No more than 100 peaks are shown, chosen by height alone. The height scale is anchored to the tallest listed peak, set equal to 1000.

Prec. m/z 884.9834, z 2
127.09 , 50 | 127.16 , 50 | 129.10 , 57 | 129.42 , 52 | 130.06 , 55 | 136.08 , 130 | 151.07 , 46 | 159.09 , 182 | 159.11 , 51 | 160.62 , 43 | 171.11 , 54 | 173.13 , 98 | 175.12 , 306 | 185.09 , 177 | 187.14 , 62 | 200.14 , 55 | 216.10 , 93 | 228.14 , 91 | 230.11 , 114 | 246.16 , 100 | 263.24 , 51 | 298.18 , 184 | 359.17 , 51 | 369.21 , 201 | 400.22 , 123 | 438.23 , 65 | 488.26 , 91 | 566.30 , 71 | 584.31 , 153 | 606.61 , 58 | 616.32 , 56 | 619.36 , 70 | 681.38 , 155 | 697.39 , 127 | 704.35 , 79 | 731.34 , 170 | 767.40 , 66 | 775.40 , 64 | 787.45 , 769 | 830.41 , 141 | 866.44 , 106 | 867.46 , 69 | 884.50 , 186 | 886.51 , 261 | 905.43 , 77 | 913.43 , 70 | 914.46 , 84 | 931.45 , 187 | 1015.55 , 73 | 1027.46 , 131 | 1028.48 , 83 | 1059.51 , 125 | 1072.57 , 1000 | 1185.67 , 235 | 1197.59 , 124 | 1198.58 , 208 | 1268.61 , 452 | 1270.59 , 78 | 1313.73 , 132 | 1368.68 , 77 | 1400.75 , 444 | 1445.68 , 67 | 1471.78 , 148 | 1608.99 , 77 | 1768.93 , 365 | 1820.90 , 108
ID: SPLASQLGEVPAPLYAR
Chance of being right: 0.99
Alternatives: nothing close
Theoretical neutral mass: 1767.9519 Da; Cleavages seen: 11 of 16; Protein's organism: Pseudomonas aeruginosa; Residues the ladder does not order: S1-P2, E9-V10, P11-A12, P13-Y15
Annotation: 175.12 is y1; 246.16 is y2; 619.36 is y5; 787.45 is y7; 1015.55 is y9; 1072.57 is y10; 1185.67 is y11; 1313.73 is y12; 1400.75 is y13; 1471.78 is y14; 185.09 is b2; 298.18 is b3; 369.21 is b4; 584.31 is b6; 697.39 is b7; 438.23 is b5-H2O; 566.30 is b6-H2O; 866.44 is b9-NH3; 171.11 is int(LG); 216.10 is int(SQ); 400.22 is int(LASQ); 136.08 is immonium Y

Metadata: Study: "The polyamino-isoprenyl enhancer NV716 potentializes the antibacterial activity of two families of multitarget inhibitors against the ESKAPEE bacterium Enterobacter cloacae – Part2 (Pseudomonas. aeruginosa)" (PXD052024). This sample is of Pseudomonas aeruginosa BWHPSA046 origin. The sample: strain: PAO1; material: total cell lysate; extract: streptavidin enrichment of desthiobiotin-clicked proteins. The protease used was trypsin. The measurements were made on Q Exactive Plus. The software merged each recognised isotope cluster into one peak at charge 1.